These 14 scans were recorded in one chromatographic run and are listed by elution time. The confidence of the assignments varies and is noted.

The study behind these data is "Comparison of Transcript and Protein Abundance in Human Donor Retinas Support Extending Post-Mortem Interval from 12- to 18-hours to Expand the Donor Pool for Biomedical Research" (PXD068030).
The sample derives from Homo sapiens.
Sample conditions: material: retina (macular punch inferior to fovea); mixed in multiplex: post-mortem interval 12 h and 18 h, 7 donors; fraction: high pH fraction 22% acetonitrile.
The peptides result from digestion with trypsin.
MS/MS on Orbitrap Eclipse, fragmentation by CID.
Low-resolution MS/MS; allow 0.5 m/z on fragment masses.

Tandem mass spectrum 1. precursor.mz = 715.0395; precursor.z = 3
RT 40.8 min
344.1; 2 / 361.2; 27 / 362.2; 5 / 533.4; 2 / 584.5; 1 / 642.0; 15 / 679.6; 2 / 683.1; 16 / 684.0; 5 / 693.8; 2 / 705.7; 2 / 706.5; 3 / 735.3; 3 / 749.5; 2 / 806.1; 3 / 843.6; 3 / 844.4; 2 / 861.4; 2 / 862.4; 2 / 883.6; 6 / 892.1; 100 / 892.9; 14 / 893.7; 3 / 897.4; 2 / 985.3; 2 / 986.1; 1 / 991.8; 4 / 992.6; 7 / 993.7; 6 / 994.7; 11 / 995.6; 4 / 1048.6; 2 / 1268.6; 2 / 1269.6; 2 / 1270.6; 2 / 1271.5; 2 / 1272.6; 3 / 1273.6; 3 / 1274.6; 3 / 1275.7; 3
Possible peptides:
1) [TMTpro]-NNSDK[TMTpro]DQSLGN[Deamidated]WR [99%]
Peak assignments:
mz,ion
361.2,y2
362.2,y2 isotope
642.0,b6^2+
705.7,b7^2+
735.3,b4
861.4,y7
862.4,y7 isotope
892.1,b11^2+
985.3,b12^2+

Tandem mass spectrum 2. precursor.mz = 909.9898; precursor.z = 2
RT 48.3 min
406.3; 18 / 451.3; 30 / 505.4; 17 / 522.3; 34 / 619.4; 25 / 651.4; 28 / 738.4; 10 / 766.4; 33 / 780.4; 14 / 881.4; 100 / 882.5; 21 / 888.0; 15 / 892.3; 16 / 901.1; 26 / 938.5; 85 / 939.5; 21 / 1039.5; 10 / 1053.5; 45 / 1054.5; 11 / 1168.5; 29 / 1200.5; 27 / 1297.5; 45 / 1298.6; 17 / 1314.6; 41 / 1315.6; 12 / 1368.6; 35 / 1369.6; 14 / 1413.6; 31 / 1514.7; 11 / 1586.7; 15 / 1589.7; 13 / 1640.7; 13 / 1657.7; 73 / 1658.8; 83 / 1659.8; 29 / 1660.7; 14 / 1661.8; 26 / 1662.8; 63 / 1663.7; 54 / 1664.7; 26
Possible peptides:
1) [TMTpro]-TVNFGDTEEAK[TMTpro] [99%]
Peak assignments:
mz,ion
406.3,b1
451.3,y1
505.4,b2
522.3,y2
619.4,b3
651.4,y3
738.4,a4
766.4,b4
780.4,y4
881.4,y5
882.5,y5 isotope
901.1,prec-18^2+
938.5,b6
939.5,b6 isotope
1039.5,b7
1053.5,y7
1054.5,y7 isotope
1168.5,b8
1200.5,y8
1297.5,b9
1298.6,b9 isotope
1314.6,y9
1315.6,y9 isotope
1368.6,b10
1369.6,b10 isotope
1413.6,y10

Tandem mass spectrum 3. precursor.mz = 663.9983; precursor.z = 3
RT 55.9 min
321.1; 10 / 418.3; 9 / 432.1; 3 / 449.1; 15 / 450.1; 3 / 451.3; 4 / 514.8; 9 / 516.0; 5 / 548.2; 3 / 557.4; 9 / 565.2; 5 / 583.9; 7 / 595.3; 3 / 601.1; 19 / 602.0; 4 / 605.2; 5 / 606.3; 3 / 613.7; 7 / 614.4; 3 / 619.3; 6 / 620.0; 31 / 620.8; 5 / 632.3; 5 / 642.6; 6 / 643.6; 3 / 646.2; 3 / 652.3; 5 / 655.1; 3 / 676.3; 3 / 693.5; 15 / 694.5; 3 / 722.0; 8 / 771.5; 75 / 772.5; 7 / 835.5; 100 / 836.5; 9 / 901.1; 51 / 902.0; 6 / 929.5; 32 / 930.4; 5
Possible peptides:
1) [TMTpro]-EC[Carbamidomethyl]ISVHVGQAGVQMGN [99%]
Peak assignments:
mz,ion
321.1,y3
432.1,y4-17
449.1,y4
450.1,y4 isotope
548.2,y5
605.2,y6
606.3,y6 isotope
676.3,y7
693.5,b10^2+
722.0,b11^2+
771.5,b12^2+
835.5,b13^2+
901.1,b14^2+
929.5,b15^2+

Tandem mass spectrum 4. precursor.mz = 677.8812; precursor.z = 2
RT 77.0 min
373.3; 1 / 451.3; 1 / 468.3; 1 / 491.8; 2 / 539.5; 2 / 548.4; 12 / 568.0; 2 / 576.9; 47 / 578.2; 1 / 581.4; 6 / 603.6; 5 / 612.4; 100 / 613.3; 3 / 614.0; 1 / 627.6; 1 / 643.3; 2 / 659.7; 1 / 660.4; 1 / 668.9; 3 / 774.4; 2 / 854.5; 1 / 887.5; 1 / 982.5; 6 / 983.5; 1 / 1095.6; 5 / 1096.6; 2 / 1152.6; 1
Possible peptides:
1) [TMTpro]-YITGDQLGAL [90%]
Peak assignments:
mz,ion
373.3,y4
468.3,b1
548.4,b7^2+
581.4,b2
668.9,prec-18^2+
774.4,y8
854.5,b5
982.5,b6
983.5,b6 isotope
1095.6,b7
1096.6,b7 isotope
1152.6,b8

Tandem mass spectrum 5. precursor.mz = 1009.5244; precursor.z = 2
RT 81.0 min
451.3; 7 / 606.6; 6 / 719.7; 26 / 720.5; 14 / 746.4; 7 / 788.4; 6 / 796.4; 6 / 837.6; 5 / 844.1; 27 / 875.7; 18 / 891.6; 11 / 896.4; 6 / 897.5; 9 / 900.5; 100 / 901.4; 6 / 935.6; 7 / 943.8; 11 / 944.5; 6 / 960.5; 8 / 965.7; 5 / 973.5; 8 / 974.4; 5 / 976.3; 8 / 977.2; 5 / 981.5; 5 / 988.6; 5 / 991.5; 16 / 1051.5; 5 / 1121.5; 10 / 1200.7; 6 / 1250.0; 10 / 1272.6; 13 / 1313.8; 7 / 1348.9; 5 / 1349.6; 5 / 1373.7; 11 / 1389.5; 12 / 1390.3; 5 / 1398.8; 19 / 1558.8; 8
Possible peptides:
1) [TMTpro]-AVTGYTDPYTGQQISL [90%]
Peak assignments:
mz,ion
746.4,y7
796.4,b5
897.5,b6
988.6,y9-18
1121.5,y10
1272.6,b9
1373.7,b10
1558.8,b12

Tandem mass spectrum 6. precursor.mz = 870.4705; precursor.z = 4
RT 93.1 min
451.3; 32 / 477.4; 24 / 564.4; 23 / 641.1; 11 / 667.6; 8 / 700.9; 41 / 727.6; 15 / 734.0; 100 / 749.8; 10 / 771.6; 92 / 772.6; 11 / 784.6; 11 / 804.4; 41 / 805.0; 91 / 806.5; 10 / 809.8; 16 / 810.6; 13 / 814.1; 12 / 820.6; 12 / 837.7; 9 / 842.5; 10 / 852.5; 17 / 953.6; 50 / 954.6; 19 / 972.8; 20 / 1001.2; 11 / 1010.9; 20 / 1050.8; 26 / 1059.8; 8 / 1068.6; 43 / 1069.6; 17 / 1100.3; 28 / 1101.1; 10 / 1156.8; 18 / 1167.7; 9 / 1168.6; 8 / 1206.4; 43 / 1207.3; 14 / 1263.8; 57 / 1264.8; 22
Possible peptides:
1) [TMTpro]-R[Deamidated]DFVDHVDTVEPIDGVVLVDPEYLK[TMTpro] [30%]
Peak assignments:
mz,ion
451.3,y1
477.4,y5^2+
564.4,y2
641.1,y8^2+
700.9,b16^3+
727.6,y3
734.0,b17^3+
771.6,b18^3+
806.5,b4-17
809.8,b11^2+
953.6,y5
954.6,y5 isotope
972.8,b14^2+ or b23^3+
1001.2,b15^2+
1050.8,b16^2+
1068.6,y6
1069.6,y6 isotope
1100.3,b17^2+
1156.8,b18^2+
1167.7,y7
1168.6,y7 isotope
1206.4,b19^2+
1263.8,b20^2+

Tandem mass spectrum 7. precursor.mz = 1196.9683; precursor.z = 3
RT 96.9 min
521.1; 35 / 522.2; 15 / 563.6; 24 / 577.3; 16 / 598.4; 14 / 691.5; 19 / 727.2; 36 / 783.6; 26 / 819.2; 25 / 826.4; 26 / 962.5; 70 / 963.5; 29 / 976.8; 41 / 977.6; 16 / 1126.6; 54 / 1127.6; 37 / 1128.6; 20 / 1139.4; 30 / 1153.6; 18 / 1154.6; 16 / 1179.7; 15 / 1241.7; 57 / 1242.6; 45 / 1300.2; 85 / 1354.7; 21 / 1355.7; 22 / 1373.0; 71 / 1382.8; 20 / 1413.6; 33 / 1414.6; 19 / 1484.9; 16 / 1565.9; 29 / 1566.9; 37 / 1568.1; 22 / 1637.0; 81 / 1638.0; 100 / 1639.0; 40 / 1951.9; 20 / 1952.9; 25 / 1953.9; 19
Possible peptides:
1) [TMTpro]-GPAPELQGVEVALAPEELELDPMAM[Oxidation]TQK[TMTpro] picked at isotope +1 [35%]
2) [TMTpro]-GPAPELQGVEVALAPEELELDPM[Oxidation]AMTQK[TMTpro] picked at isotope +1 [25%]
Peak assignments (best match):
mz,ion
577.3,b9^2+
691.5,b11^2+
727.2,b12^2+
783.6,b13^2+
819.2,b14^2+
976.8,y14^2+
1126.6,y7
1127.6,y7 isotope
1153.6,b9 or y18^2+
1241.7,y8
1242.6,y8 isotope
1354.7,y9
1355.7,y9 isotope
1565.9,b13
1637.0,b14
1638.0,b14 isotope
1951.9,y14
1952.9,y14 isotope

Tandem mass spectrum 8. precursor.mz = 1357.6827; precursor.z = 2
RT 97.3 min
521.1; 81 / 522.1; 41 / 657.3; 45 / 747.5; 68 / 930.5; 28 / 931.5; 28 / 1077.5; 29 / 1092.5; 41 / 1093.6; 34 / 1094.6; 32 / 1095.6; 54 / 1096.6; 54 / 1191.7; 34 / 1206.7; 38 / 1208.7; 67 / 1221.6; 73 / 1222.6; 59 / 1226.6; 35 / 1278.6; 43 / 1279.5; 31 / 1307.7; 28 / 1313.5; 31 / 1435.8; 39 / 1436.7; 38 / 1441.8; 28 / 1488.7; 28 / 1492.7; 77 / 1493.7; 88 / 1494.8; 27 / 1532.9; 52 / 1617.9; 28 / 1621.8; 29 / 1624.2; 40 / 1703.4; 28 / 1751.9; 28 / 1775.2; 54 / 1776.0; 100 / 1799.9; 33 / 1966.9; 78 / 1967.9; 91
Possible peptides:
1) [TMTpro]-LTLDSEEEGPLEEC[Carbamidomethyl]LAYLTAR picked at isotope +1 [90%]
Peak assignments:
mz,ion
747.5,b4
1092.5,b7
1093.6,b7 isotope
1096.6,y9
1221.6,b8
1222.6,b8 isotope
1278.6,b9
1279.5,b9 isotope
1435.8,y12
1436.7,y12 isotope
1488.7,b11
1492.7,y13
1493.7,y13 isotope
1617.9,b12
1621.8,y14
1966.9,y17
1967.9,y17 isotope

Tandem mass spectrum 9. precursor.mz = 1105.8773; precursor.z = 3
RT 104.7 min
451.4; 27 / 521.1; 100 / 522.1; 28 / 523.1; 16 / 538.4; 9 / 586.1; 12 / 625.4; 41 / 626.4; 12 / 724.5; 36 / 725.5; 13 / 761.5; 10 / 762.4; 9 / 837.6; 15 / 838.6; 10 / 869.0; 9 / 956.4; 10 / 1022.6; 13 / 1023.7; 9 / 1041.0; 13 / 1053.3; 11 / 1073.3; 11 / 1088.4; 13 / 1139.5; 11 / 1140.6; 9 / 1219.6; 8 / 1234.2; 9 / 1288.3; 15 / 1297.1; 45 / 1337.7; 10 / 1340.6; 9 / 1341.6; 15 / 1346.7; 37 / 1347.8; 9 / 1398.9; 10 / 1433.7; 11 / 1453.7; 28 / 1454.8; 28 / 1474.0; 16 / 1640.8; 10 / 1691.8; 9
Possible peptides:
1) [TMTpro]-TIELSDDDFLGEC[Carbamidomethyl]EC[Trioxidation]TLGQIVSSK[TMTpro] [85%]
Peak assignments:
mz,ion
451.4,y1
538.4,y2
625.4,y3
626.4,y3 isotope
724.5,y4
725.5,y4 isotope
761.5,b4
837.6,y5
838.6,y5 isotope
1022.6,y7
1023.7,y7 isotope
1219.6,y9-17
1340.6,b9
1453.7,b10
1454.8,b10 isotope

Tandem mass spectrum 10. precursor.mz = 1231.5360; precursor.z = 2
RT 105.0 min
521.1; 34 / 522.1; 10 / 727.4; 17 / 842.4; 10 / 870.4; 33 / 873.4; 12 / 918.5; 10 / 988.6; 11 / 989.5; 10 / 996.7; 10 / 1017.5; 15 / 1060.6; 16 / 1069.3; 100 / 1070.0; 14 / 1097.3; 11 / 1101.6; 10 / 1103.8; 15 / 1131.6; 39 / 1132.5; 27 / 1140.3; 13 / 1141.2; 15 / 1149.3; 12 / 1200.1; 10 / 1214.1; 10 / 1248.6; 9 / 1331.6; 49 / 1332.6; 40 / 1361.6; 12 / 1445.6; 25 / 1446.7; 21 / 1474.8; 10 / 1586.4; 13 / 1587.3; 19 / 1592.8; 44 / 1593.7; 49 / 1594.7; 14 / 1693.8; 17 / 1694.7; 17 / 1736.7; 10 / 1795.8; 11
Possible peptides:
1) [TMTpro]-GFAFDC[Carbamidomethyl]DDVNFTTDNLC[Carbamidomethyl]F [90%]
Peak assignments:
mz,ion
727.4,b4
842.4,b5
870.4,y7
1017.5,y8
1131.6,y9
1132.5,y9 isotope
1331.6,b9
1332.6,b9 isotope
1445.6,b10
1446.7,b10 isotope
1592.8,b11
1593.7,b11 isotope
1693.8,b12
1694.7,b12 isotope

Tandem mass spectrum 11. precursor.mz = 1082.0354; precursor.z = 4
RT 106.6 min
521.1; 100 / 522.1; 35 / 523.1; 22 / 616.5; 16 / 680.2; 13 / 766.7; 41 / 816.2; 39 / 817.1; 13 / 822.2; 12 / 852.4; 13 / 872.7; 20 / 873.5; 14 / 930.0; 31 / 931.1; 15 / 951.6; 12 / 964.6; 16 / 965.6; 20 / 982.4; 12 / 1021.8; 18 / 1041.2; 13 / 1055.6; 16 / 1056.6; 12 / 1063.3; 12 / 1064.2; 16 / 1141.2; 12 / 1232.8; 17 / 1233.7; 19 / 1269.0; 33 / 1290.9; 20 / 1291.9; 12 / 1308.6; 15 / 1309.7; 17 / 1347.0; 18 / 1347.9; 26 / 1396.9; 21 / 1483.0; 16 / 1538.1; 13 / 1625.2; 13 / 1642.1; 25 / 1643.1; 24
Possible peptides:
1) [TMTpro]-DLGMMIHEQGDVIDSIEANVENAEVHVQQANQQLSR picked at isotope +3 [80%]
Peak assignments:
mz,ion
616.5,b8^2+
680.2,b9^2+
766.7,b11^2+
816.2,y7 or b12^2+
822.2,y22^3+
852.4,b5
872.7,b13^2+
930.0,b14^2+
965.6,b6
1232.8,y22^2+
1308.6,y11
1347.0,y24^2+

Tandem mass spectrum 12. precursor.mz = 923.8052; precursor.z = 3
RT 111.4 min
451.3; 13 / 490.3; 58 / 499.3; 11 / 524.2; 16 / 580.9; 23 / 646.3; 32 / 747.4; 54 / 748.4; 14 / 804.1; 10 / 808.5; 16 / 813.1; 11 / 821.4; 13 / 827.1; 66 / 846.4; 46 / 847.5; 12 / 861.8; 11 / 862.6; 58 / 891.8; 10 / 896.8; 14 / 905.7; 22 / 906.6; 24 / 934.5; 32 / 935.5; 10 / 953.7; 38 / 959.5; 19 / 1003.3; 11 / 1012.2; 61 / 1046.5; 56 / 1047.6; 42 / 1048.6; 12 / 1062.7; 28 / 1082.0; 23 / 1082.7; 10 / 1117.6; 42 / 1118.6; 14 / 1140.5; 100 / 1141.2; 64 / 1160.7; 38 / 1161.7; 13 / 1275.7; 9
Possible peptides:
1) [TMTpro]-QAADMILLDDN[Deamidated]FASIVTGVEEGR [90%]
Peak assignments:
mz,ion
490.3,y4
580.9,b8^2+
646.3,y6
747.4,y7
748.4,y7 isotope
821.4,b5
827.1,b12^2+
846.4,y8
847.5,y8 isotope
861.8,y16^2+
862.6,b13^2+
934.5,b6
935.5,b6 isotope
953.7,b15-18^2+
959.5,y9
1003.3,b16-18^2+
1012.2,b16^2+
1046.5,y10
1062.7,b17^2+
1082.0,b18-18^2+
1117.6,y11
1118.6,y11 isotope
1140.5,b19^2+
1160.7,b8
1161.7,b8 isotope
1275.7,b9

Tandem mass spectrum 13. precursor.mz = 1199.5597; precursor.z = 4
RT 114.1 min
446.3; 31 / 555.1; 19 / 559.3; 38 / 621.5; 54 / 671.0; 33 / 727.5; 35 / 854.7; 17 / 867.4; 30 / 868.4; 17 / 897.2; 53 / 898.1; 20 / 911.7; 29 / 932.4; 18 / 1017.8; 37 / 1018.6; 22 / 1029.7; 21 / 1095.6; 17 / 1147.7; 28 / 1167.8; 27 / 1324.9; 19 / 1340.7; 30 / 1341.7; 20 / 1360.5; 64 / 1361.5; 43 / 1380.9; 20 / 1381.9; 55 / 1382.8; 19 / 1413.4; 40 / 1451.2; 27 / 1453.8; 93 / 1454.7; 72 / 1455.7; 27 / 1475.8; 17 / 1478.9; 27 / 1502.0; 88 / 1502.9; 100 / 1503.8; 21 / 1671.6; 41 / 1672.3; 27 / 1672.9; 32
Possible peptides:
1) [TMTpro]-SLADLQQQEEETYADAC[Carbamidomethyl]DEFLDPIMSTLM[Oxidation]C[Carbamidomethyl]DPVVLPSSR picked at isotope +1 [35%]
2) [TMTpro]-SLADLQQQEEETYADAC[Carbamidomethyl]DEFLDPIM[Oxidation]STLMC[Carbamidomethyl]DPVVLPSSR picked at isotope +1 [20%]
Peak assignments (best match):
mz,ion
446.3,y4
559.3,y5
854.7,y8
911.7,y16^2+
932.4,b6
1017.8,y18^2+
1147.7,y20^2+
1324.9,b20^2+
1380.9,b21^2+

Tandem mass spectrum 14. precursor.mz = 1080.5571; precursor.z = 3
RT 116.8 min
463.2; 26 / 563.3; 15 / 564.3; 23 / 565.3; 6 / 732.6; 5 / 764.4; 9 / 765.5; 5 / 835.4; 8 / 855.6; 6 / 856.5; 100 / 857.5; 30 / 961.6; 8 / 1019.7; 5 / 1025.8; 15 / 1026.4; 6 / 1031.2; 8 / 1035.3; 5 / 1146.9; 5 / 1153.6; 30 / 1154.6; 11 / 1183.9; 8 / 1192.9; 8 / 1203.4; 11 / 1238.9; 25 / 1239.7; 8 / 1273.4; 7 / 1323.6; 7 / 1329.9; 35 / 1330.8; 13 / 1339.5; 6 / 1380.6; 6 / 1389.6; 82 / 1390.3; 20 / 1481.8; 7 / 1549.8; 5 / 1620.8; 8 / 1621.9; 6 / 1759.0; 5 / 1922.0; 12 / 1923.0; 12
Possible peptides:
1) [TMTpro]-EEPPVPEAPSSGPPSSSLELLASLTPEAF [90%]
Peak assignments:
mz,ion
463.2,y4
563.3,b2
564.3,y5
565.3,y5 isotope
764.4,y7
765.5,y7 isotope
835.4,y8
856.5,b5
857.5,b5 isotope
1025.8,b18^2+
1035.3,y21-18^2+
1146.9,b20^2+
1153.6,b8
1154.6,b8 isotope
1203.4,b21^2+
1238.9,b22^2+
1273.4,b23-18^2+
1329.9,b24-18^2+
1389.6,b25^2+
1481.8,b12
1759.0,y17